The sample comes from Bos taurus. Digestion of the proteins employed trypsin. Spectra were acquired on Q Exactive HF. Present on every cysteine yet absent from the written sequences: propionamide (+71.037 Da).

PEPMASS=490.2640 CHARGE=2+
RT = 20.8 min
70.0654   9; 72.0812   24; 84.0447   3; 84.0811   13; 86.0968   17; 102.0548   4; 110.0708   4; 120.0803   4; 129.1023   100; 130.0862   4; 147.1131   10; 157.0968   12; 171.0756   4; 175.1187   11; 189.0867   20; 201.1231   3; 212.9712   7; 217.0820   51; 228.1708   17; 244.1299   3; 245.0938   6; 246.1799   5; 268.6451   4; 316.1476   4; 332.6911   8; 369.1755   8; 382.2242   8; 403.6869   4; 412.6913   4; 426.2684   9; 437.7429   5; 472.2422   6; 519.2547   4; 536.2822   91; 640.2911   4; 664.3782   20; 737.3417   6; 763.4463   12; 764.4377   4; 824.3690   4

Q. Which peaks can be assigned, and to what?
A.
ion	m/z
y1	175.1187
y4	536.2822
y4^2+	268.6451
y5	664.3782
y5^2+	332.6911
y6	763.4463
y6^2+	382.2242
b2	217.0820
b3	316.1476
y4-NH3	519.2547
y7-H2O^2+	437.7429
a2	189.0867
int(VK)	228.1708
int(VKPT)	426.2684
Imm-P	70.0654
Imm-V	72.0812
Imm-E-H2O	84.0447
Imm-K-NH3	84.0811
Imm-E	102.0548

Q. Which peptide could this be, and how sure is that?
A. SEVKPTYR
Confidence in the match: high, 95%

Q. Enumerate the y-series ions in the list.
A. y1, y4, y5 and y6.

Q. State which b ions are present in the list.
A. b2 and b3.

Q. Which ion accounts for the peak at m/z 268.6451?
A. Ion y4^2+ is the peak at m/z 268.6451: the last 4 residues (PTYR), charge 2+.